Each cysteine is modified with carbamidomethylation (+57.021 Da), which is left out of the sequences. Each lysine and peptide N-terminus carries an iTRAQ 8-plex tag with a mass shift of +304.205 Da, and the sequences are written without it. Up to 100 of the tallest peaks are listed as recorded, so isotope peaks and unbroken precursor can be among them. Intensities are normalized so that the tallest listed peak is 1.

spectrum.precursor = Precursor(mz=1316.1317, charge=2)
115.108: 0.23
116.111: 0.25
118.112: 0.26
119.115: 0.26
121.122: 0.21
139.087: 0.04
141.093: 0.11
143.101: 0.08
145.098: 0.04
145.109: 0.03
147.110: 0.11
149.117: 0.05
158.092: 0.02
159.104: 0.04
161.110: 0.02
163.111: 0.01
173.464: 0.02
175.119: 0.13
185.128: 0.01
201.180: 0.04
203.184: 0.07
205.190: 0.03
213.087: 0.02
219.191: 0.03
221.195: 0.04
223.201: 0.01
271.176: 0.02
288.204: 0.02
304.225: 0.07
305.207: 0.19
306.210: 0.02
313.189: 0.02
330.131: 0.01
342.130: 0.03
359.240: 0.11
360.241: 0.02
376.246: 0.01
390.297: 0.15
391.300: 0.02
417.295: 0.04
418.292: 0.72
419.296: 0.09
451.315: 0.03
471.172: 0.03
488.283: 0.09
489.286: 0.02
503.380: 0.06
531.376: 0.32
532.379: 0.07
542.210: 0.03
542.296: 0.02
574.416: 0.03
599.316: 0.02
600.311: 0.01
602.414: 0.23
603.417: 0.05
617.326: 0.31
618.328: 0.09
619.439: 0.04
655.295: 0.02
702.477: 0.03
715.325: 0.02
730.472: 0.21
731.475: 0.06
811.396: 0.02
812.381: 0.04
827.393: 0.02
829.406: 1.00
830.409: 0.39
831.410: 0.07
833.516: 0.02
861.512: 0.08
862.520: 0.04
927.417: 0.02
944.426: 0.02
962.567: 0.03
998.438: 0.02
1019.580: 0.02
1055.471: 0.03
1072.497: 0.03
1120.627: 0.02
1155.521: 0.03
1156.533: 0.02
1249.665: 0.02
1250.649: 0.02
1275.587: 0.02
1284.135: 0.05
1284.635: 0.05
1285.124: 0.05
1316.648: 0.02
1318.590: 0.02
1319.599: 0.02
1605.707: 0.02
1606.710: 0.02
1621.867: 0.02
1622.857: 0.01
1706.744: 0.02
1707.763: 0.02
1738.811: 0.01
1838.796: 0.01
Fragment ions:
175.119  y_1 +R
288.204  y_2 +L
359.240  y_3 +A
488.283  y_4 +E
617.326  y_5 +E
829.406  y_7 +PD
944.426  y_8 +D
1072.497  y_9 +Q
418.292  b_1 +I
531.376  b_2 +L
602.414  b_3 +A
730.472  b_4 +Q
861.512  b_5 +M
962.567  b_6 +T
1019.580  b_7 +G
1120.627  b_8 +T
1249.665  b_9 +E
158.092  y_1-NH3
271.176  y_2-NH3
599.316  y_5-H2O
715.325  y_6-NH3
811.396  y_7-H2O
812.381  y_7-NH3
927.417  y_8-NH3
1055.471  y_9-NH3
1155.521  y_10-CH4SO
1318.590  y_11-CH4SO
1706.744  y_15-CH4SO
390.297  a_1
503.380  a_2
574.416  a_3
702.477  a_4
833.516  a_5
185.128  internal LA
213.087  internal DP
330.131  internal EEA
342.130  internal PDE
471.172  internal PDEE
542.210  internal PDEEA
115.108  tag reporter
116.111  tag reporter
118.112  tag reporter
119.115  tag reporter
121.122  tag reporter
360.241  y_3 M+1
391.300  a_1 M+1
419.296  b_1 M+1
489.286  y_4 M+1
532.379  b_2 M+1
603.417  b_3 M+1
618.328  y_5 M+1
731.475  b_4 M+1
830.409  y_7 M+1
831.410  y_7 M+2
862.520  b_5 M+1
1156.533  y_10-CH4SO M+1
1319.599  y_11-CH4SO M+1
Possible identities:
1. ILAQMTGTEYM(ox)QDPDEEALR - 99%
Calculated mass: 2630.2511 Da
Error: -0.8 ppm
Intensity explained: 79%
Observed mass: 2630.249 Da

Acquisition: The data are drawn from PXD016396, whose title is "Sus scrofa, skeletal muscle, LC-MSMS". Material from Sus scrofa domesticus was analysed. Sample details: run type: fraction series; strain: Duroc x Landrace x Large White crossbred; material: longissimus dorsi skeletal muscle; multiplexed diets: control (1.31% lysine), lysine deficiency (0.83% lysine), lysine rescue, pooled reference; fraction: 10. The protease used was trypsin. Acquisition: HCD on Orbitrap Fusion.